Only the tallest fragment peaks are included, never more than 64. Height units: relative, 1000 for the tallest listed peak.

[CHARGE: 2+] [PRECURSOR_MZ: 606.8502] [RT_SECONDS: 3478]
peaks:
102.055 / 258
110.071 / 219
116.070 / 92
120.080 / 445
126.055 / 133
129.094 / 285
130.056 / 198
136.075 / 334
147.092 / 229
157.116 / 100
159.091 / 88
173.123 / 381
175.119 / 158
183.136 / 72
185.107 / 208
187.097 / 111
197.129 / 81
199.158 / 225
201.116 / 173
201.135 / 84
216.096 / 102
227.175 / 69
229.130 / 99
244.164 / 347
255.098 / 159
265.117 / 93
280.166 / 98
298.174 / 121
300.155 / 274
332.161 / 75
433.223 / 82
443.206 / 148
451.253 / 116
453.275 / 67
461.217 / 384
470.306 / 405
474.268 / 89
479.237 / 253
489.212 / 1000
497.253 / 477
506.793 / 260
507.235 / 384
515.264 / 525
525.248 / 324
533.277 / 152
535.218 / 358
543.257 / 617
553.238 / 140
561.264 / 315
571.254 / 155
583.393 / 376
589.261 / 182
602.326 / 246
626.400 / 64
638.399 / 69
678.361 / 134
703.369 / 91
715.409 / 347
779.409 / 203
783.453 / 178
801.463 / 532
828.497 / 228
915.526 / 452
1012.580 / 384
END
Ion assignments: y_1 175.119, y_4 474.268, y_5 602.326, y_6 715.409, y_7 828.497, y_8 915.526, y_9 1012.580, y_9(2+) 506.793, b_3 298.174, b_3-H2O 280.166, E immonium 102.055
Shortlist:
1. SLPSLLQELGR (99%)
Precursor mass error: -1.3 ppm; Cleavages seen: 7 of 10; Precursor neutral mass: 1211.686 Da; Residues whose order the peaks leave open: S1-L2, E8-G10

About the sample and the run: Protein digestion was performed with trypsin.